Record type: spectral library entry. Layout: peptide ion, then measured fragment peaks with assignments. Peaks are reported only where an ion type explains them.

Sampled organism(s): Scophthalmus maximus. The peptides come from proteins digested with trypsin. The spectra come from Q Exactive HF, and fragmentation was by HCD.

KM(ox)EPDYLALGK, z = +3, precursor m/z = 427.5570
| 129.102 | 456 | "y1-H2O"
| 130.086 | 142 | "y1-NH3"
| 136.076 | 999 | "imm(Y)"
| 147.113 | 306 | "y1"
| 157.134 | 226 | "int. LA-CO"
| 185.129 | 121 | "int. LA"
| 186.124 | 82 | "y2-H2O"
| 204.135 | 469 | "y2"
| 212.141 | 52 | "b2-CH4SO"
| 277.088 | 45 | "int. M(ox)E"
| 317.219 | 217 | "y3"
| 388.255 | 542 | "y4"
| 405.177 | 148 | "b3"
| 501.338 | 185 | "y5"
| 539.273 | 52 | "b9++"
| 553.263 | 66 | "b5-CH4SO"
| 617.259 | 360 | "b5"
| 664.405 | 70 | "y6"
| 716.324 | 96 | "b6-CH4SO"
| 762.317 | 50 | "b6-H2O"
| 780.324 | 318 | "b6"
Probability: 99%

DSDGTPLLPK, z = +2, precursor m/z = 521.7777
| 129.102 | 469 | "y1-H2O"
| 130.086 | 326 | "y1-NH3"
| 147.113 | 724 | "y1"
| 175.071 | 685 | "a2"
| 185.055 | 262 | "b2-H2O"
| 203.066 | 409 | "b2"
| 244.166 | 999 | "y2"
| 300.086 | 167 | "b3-H2O"
| 357.250 | 139 | "y3"
| 567.387 | 728 | "y5"
| 725.456 | 312 | "y7"
| 840.487 | 471 | "y8"
Probability: 90%

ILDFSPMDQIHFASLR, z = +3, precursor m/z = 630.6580
| 110.072 | 235 | "imm(H)"
| 120.081 | 440 | "imm(F)"
| 175.119 | 176 | "y1"
| 199.180 | 899 | "a2"
| 227.175 | 300 | "b2"
| 235.109 | 262 | "int. FS"
| 263.103 | 122 | "int. DF"
| 342.201 | 276 | "b3"
| 375.232 | 111 | "y3"
| 446.272 | 155 | "y4"
| 593.340 | 235 | "y5"
| 657.836 | 999 | "y11++"
| 692.846 | 129 | "y12-NH3++"
| 701.351 | 570 | "y12++"
| 730.405 | 542 | "y6"
| 774.890 | 236 | "y13++"
| 832.397 | 271 | "y14++"
| 1086.559 | 191 | "y9"
| 1314.664 | 273 | "y11"
Probability: 99%